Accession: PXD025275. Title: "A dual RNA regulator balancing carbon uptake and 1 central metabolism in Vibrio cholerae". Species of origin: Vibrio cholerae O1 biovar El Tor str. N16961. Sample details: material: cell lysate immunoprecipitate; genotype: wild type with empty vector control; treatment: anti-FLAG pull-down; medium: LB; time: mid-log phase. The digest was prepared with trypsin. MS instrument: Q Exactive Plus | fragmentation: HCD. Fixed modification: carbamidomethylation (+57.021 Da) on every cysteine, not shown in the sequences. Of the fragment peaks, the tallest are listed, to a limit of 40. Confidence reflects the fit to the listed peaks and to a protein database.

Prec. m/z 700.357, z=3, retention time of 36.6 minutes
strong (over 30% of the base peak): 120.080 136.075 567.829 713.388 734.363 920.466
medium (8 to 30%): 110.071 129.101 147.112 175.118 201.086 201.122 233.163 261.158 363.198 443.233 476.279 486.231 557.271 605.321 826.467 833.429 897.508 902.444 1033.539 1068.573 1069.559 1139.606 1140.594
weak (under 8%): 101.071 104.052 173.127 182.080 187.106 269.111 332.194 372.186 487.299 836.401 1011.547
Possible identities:
1. EAISYINTSSLSVEEISTR - 99%
PTMs: none
Molecular formula: C89H147N23O35
Matched intensity: 33%
Bonds covered: 9 of 18
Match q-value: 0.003
Species: Vibrio cholerae
Precursor neutral mass: 2098.049 Da
Residues whose order the peaks leave open: E1-A2, I3-S10, S17-T18
Peaks accounted for: y1 (175.118); y3 (363.198); y4 (476.279); y5 (605.321); y6 (734.363); y7 (833.429); y8 (920.466); y9 (1033.539); b2 (201.086); y8-H2O (902.444); immonium Y (136.075)